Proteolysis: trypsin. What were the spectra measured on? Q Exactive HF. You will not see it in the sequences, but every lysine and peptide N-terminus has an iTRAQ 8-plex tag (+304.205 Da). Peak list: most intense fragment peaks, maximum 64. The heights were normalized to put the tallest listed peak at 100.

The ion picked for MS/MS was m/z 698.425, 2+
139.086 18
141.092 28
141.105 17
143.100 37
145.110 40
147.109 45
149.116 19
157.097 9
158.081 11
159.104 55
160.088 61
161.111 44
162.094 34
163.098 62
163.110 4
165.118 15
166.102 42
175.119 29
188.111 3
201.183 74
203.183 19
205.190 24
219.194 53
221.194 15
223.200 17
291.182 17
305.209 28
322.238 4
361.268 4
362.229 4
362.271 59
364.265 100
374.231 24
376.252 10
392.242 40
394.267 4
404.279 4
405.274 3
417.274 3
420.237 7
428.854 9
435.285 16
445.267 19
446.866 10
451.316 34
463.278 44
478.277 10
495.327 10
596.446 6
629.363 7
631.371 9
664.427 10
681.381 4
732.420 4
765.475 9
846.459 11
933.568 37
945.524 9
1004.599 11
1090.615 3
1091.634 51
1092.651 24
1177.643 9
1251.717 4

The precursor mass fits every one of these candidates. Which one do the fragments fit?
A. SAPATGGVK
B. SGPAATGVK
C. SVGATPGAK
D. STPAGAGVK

Result: A, SAPATGGVK. b and y ions that find a matching peak: 11 for A, 5 for B, 4 for C and 5 for D.

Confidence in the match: 99%
What each peak is: 305.21 cleaved tag, 374.23 y5-18^2, 392.24 b1, 435.29 a2, 445.27 b2-18, 451.32 y1, 463.28 b2, 631.37 b4, 664.43 y4, 732.42 b5, 765.48 y5, 846.46 b7, 933.57 y7, 945.52 b8, 1004.60 y8